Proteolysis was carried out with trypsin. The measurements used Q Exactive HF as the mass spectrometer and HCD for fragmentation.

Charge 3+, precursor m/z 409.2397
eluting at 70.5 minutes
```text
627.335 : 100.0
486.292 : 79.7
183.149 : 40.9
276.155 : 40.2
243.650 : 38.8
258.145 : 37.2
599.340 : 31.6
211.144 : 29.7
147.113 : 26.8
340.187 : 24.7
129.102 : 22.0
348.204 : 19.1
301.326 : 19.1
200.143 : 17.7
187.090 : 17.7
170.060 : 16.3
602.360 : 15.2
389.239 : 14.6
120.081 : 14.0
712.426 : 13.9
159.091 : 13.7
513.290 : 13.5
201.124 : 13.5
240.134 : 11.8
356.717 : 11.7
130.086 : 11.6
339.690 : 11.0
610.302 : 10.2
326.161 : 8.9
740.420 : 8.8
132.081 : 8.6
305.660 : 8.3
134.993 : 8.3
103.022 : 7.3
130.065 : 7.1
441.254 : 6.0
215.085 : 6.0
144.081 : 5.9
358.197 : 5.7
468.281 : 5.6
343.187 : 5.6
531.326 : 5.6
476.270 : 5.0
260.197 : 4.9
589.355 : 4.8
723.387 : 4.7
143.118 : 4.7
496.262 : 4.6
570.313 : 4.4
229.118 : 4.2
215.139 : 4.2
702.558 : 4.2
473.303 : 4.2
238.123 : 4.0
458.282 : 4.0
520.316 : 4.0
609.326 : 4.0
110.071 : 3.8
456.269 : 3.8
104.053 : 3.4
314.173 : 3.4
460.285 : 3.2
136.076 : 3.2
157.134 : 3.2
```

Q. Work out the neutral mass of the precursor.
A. That works out to 1224.697 Da: (m/z − 1.00728) × 3.

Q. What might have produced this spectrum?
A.
1. WRLNGLPIEK	99%

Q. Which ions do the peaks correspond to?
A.
129.102: y1-H2O
130.086: y1-NH3
147.113: y1
159.091: W immonium
183.149: internal LP-CO
211.144: internal LP
243.650: y4^2
258.145: y2-H2O
276.155: y2
305.660: b5-NH3^2
314.173: b5^2
326.161: b2-NH3
340.187: internal PIE
343.187: b2
389.239: y3
441.254: internal RLNG
456.269: b3
468.281: y4-H2O
486.292: y4
520.316: y9^2
570.313: b4
599.340: a5
609.326: b5-H2O
627.335: b5
712.426: a6
723.387: b6-NH3
740.420: b6